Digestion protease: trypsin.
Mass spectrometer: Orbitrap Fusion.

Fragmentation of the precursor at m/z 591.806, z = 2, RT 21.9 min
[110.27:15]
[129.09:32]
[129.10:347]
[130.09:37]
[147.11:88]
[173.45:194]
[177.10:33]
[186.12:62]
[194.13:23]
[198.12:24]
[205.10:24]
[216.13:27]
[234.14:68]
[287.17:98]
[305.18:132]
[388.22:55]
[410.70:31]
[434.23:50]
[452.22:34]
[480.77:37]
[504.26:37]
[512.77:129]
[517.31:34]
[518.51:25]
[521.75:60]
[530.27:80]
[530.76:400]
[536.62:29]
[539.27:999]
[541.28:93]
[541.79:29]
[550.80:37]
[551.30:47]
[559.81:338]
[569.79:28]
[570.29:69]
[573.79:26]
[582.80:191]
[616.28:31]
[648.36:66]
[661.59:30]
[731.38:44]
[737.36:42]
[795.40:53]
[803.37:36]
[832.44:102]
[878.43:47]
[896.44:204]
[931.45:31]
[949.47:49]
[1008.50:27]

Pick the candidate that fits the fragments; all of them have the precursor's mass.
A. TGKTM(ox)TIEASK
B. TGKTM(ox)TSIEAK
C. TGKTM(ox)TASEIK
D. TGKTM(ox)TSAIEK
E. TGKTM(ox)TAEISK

A fits best.

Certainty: 0.99
Annotation: y1-H2O = 129.10; y1-NH3 = 130.09; y1 = 147.11; y2-H2O = 216.13; y2 = 234.14; b3 = 287.17; y3 = 305.18; b4 = 388.22; y4 = 434.23; y9-CH4SO²⁺ = 480.77; y9²⁺ = 512.77; y10²⁺ = 541.28; precursor-CH4SO²⁺ = 559.81; precursor-H2O²⁺ = 582.80; y6 = 648.36; b7-H2O = 731.38; y8-CH4SO = 832.44; b8 = 878.43; y8 = 896.44; b9-H2O = 931.45; b9 = 949.47